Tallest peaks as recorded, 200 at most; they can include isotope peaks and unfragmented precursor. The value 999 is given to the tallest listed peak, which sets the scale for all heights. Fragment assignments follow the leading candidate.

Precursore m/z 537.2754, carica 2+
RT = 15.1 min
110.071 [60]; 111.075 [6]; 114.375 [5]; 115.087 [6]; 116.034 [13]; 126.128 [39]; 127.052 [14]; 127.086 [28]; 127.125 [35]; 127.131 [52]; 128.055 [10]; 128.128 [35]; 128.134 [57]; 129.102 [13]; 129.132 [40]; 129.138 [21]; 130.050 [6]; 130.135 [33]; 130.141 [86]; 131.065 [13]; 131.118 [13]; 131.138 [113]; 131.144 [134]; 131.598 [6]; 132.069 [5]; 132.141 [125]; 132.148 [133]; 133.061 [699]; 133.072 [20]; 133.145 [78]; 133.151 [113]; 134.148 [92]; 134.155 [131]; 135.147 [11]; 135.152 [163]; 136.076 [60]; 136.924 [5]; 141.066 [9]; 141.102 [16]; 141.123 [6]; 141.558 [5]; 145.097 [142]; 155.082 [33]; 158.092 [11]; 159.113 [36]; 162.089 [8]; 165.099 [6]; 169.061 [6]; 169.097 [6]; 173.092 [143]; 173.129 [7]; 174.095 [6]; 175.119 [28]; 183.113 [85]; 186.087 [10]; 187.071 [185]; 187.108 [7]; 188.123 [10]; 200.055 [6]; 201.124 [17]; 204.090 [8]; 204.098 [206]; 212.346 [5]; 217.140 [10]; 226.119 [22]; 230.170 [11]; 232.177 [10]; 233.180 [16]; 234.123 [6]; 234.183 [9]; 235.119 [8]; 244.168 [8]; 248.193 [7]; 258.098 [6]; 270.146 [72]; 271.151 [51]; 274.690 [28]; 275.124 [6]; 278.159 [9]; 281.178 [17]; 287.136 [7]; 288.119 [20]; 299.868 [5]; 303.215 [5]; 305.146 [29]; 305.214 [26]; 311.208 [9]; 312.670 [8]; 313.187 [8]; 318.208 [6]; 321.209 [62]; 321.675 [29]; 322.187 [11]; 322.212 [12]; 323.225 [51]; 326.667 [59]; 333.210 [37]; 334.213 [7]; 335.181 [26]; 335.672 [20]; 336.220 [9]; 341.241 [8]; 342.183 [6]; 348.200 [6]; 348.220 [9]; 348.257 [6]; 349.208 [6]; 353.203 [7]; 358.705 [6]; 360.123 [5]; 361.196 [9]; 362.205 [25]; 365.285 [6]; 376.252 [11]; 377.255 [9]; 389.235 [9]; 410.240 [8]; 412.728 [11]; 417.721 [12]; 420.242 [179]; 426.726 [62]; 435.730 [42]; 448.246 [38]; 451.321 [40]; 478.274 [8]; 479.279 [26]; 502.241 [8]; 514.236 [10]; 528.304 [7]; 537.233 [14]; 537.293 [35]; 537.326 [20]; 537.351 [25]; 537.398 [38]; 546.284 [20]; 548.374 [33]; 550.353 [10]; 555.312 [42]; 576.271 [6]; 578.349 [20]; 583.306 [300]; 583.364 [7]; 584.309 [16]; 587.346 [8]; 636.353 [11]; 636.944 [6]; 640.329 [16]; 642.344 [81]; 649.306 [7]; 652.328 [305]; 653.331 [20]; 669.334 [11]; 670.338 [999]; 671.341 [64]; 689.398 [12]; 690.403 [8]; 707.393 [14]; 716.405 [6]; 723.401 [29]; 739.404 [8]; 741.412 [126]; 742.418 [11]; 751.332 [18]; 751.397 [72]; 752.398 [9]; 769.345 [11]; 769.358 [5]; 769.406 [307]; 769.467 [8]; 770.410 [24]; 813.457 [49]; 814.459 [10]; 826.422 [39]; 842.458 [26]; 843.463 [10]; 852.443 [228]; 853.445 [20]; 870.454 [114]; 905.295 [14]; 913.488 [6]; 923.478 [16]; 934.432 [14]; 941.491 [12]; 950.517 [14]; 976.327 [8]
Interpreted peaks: 670.338 is b3 | 769.406 is b4 | 652.328 is b3-H2O | 583.306 is b2 | 852.443 is b5-H2O | 204.098 is y2 | 187.071 is y2-NH3 | 420.242 is b1 | 135.152 is tag reporter | 173.092 is internal-TA | 145.097 is internal-TA-CO | 131.144 is tag reporter | 132.148 is tag reporter | 134.155 is tag reporter | 741.412 is a4 | 132.141 is tag reporter | 870.454 is b5 | 131.138 is tag reporter | 133.151 is tag reporter | 134.148 is tag reporter | 130.141 is tag reporter | 183.113 is internal-VT-H2O | 642.344 is a3 | 133.145 is tag reporter | 751.397 is b4-H2O | 671.341 is b3 isotope | 136.076 is imm Y | 128.134 is tag reporter | 127.131 is tag reporter | 555.312 is a2 | 129.132 is tag reporter | 126.128 is tag reporter | 159.113 is internal-SV-CO | 127.125 is tag reporter | 128.128 is tag reporter | 130.135 is tag reporter | 155.082 is internal-TA-H2O | 305.146 is y3 | 305.214 is intact tag | 842.458 is a5 | 770.410 is b4 isotope | 129.138 is tag reporter | 288.119 is y3-NH3 | 853.445 is b5-H2O isotope | 653.331 is b3-H2O isotope | 201.124 is internal-VT | 584.309 is b2 isotope | 923.478 is b6-H2O | 116.034 is y1-NH3 | 941.491 is b6 | 742.418 is a4 isotope | 135.147 is tag reporter | 186.087 is y2-H2O | 843.463 is a5 isotope | 752.398 is b4-H2O isotope | 187.108 is internal-SV | 287.136 is y3-H2O | 173.129 is internal-VT-CO | 169.097 is internal-SV-H2O | 174.095 is internal-TA isotope
Likeliest peptide: (+304.21)-DYSVTAN
Confidence in the match: almost certain, 99%
Alternative assignments: none found
Elemental formula: C40[13C]7H73N9[15N]2O17 | Calculated monoisotopic mass: 1072.5361 Da | Precursor error: +0.1 ppm | Matched intensity: 67% | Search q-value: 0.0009 | Species: Mus musculus | Peptide ends: one end was not made by the enzyme | Order taken from the database: none

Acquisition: Source species: Mus musculus. Sample conditions: extract: streptavidin-enriched biotinylated proteins; fraction: fraction 2. Protein cleavage by trypsin. Fragmentation used: HCD.